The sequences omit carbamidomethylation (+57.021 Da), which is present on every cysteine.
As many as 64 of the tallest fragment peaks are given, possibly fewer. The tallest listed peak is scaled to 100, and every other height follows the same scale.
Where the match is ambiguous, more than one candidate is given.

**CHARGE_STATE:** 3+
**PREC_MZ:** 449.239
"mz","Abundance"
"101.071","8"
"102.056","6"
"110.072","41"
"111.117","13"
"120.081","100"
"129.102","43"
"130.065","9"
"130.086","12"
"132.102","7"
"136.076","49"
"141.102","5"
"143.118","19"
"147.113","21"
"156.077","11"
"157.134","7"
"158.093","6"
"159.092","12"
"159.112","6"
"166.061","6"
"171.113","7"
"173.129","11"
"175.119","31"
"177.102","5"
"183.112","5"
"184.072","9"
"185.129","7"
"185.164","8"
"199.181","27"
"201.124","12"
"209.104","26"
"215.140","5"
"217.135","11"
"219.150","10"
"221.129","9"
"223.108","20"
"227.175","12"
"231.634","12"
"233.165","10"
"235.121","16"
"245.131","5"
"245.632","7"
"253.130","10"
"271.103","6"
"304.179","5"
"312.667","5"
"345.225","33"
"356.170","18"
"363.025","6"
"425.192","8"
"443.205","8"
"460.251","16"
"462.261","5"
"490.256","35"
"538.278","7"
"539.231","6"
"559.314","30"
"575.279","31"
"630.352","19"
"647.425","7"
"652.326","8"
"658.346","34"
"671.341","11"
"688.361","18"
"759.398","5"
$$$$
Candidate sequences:
1. RFWPAIDDGLR (0.99)
PTMs: none; Chemical formula: C62H92N18O16; Theoretical neutral mass: 1344.6939 Da; Share of listed intensity explained: 38%; Backbone bonds with an ion: 8 of 10; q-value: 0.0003; Residues whose order the peaks leave open: R1-F2, G9-L10
Matched peaks: 120.081 is imm F, 158.093 is y_1-NH3, 159.092 is imm W, 175.119 is y_1, 245.632 is b_3++, 304.179 is b_2, 345.225 is y_3, 460.251 is y_4, 462.261 is a_3, 490.256 is b_3, 575.279 is y_5, 630.352 is a_5, 658.346 is b_5, 671.341 is y_6-NH3, 688.361 is y_6, 759.398 is y_7

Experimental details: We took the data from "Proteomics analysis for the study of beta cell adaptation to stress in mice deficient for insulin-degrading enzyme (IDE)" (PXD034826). The sample was obtained from Mus musculus. Digestion enzyme: trypsin. Run on timsTOF. Processing: isotope clusters collapsed and converted to charge 1; other peaks left as measured.